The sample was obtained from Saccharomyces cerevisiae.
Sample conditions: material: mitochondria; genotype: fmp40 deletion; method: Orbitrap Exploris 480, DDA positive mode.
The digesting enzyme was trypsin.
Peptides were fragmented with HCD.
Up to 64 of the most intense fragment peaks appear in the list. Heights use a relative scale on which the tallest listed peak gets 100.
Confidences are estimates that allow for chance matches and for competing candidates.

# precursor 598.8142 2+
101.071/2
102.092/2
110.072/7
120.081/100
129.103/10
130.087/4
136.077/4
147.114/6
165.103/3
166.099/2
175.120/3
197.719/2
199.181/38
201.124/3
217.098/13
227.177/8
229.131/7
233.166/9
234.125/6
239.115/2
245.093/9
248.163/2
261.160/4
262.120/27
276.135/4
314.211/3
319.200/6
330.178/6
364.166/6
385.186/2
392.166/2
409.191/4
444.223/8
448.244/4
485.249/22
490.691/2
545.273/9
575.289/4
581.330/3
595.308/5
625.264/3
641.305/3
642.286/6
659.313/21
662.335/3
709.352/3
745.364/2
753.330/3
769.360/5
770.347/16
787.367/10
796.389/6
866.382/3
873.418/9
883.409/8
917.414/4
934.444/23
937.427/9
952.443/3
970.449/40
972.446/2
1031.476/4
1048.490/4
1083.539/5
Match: LLSSSNFEATK
Estimated probability: 99%
Modified residues: none
Molecular formula: C52H85N13O19
Calculated monoisotopic mass: 1195.6085 Da
Precursor mass error: +4.5 ppm
Cleavages seen: 10 of 10
Source protein: Cytochrome b-c1 complex subunit 1, mitochondrial (COR1, P07256)
Residues: 131-141
Order not fixed by the main ion series: none
Annotated peaks: {"y(1)": 147.11, "y(2)": 248.16, "y(3)": 319.20, "y(4)": 448.24, "y(5)": 595.31, "y(6)": 709.35, "y(7)": 796.39, "y(8)": 883.41, "y(9)": 970.45, "y(10)": 1083.54, "b(2)": 227.18, "b(3)": 314.21, "y(1)-18": 129.10, "y(1)-17": 130.09, "y(8)-17": 866.38, "y(9)-18": 952.44, "a(2)": 199.18, "int. LS": 201.12, "int. NF-28": 234.13, "int. NF": 262.12, "immonium F": 120.08}